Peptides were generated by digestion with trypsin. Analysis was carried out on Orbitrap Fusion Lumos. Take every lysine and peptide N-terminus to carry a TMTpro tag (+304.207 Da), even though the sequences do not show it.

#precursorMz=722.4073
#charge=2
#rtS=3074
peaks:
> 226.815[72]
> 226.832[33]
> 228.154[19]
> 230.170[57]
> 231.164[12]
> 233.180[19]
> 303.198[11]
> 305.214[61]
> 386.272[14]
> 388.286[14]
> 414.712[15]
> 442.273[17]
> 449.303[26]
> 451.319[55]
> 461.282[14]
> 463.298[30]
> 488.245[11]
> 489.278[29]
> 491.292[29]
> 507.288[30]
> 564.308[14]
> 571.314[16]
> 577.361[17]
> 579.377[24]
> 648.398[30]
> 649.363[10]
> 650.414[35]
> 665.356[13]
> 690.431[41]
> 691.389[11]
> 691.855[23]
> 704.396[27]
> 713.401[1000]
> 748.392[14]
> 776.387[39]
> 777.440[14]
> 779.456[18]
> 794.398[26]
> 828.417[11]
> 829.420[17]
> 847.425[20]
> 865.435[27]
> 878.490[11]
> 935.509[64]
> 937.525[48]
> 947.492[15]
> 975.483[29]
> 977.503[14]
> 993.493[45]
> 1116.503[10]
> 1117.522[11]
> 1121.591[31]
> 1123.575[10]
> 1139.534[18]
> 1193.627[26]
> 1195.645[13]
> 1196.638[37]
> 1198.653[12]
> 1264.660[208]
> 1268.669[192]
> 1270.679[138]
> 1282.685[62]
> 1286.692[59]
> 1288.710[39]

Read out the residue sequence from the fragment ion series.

Precursor m/z = 722.4073, charge = 2+, neutral mass = 1442.800 Da.

y series from the C-terminal end, starting value H2O + H+ (19.018):
y1 451.319: +432.301 = K(+304.21)
y2 579.377: +128.058 = Q
y3 650.414: +71.037 = A
y4 779.456: +129.042 = E
y6 937.525: +158.069 = possibly A + S, or G + T (order not shown)
What is left from the last y ion to MH+: 506.28 = possibly A + M, or C + V, or D + S, after taking off the terminal +304.21 (order not shown)

b ions read from the N-terminal end; the starting point is a proton (1.007):
b ion 507.288: +506.281 = possibly A + M, or C + V, or D + S, after taking off the terminal +304.21 (order not shown)
b ion 564.308: +57.020 = G
b ion 665.356: +101.048 = T
b ion 794.398: +129.042 = E
b ion 865.435: +71.037 = A
b ion 993.493: +128.058 = Q
(MH+ - H2O) less the final b ion: 432.30 = K(+304.21)

That gives [506.281]GTEAQK; these steps do not settle the rest.

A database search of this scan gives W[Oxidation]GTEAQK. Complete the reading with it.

- [TMTpro]-W[Oxidation]: calculated 506.281, observed 506.281
The peptide's calculated mass is 1442.801 Da.

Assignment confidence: good
Peak identities: intact tag (305.214) | y1 (451.319) | b1 (507.288) | b2 (564.308) | y2 (579.377) | y3 (650.414) | b3 (665.356) | precursor-H2O²⁺ (713.401) | b4-H2O (776.387) | y4 (779.456) | b4 (794.398) | b5-H2O (847.425) | b5 (865.435) | y6 (937.525) | b6-H2O (975.483) | b6 (993.493)